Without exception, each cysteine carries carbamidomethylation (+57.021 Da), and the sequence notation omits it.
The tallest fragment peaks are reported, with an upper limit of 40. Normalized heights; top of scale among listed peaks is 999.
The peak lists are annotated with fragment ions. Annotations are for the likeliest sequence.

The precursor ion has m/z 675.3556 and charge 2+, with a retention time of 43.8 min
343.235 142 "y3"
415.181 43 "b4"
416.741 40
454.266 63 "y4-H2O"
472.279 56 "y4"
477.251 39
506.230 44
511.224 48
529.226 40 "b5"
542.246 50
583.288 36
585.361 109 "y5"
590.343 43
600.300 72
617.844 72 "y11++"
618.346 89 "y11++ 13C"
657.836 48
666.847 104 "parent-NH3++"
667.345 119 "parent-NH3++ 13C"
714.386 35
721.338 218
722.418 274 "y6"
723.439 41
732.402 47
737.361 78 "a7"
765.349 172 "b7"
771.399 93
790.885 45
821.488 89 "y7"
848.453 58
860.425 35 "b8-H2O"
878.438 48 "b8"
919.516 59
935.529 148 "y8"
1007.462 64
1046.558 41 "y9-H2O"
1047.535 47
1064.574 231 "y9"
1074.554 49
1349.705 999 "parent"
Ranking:
1) DGLENVHLEPVK	99%
Formula: C59H96N16O20; Theoretical neutral mass: 1348.6987 Da; Intensity explained: 71%; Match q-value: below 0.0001

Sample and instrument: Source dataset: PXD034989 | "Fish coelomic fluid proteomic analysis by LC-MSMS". The digest was prepared with trypsin. Source instrument: timsTOF Pro.